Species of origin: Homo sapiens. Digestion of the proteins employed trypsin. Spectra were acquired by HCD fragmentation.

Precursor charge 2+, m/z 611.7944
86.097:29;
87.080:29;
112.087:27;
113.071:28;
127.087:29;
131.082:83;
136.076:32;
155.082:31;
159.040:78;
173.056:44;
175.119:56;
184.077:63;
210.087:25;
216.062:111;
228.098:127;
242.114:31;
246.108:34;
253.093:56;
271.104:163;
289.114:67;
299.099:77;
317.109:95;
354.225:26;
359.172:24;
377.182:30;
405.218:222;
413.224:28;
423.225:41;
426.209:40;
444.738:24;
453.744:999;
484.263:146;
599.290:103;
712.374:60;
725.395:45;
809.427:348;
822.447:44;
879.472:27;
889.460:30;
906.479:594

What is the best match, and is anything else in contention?
(+43.01)-DGTPPIDAHTR, confident, 99%

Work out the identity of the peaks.
453.744 (y8^2+), 906.479 (y8), 809.427 (y7), 405.218 (y7^2+), 484.263 (y4), 216.062 (b2), 599.290 (y5), 317.109 (b3), 159.040 (b1), 299.099 (b3-H2O), 289.114 (a3), 712.374 (y6), 175.119 (y1), 423.225 (internal PPID), 889.460 (y8-NH3), 86.097 (immonium L/I), 413.224 (y3), 112.087 (immonium R-NH3), 444.738 (y8-H2O^2+)

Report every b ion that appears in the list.
b1, b2 and b3.

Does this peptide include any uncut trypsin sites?
Count: 0.

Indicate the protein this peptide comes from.
Transforming growth factor-beta-induced protein ig-h3 (TGFBI, Q15582), residues 422 to 432.

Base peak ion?
The peak at m/z 453.744 is assigned to y8^2+, which represents the last 8 residues (PPIDAHTR), charge 2+.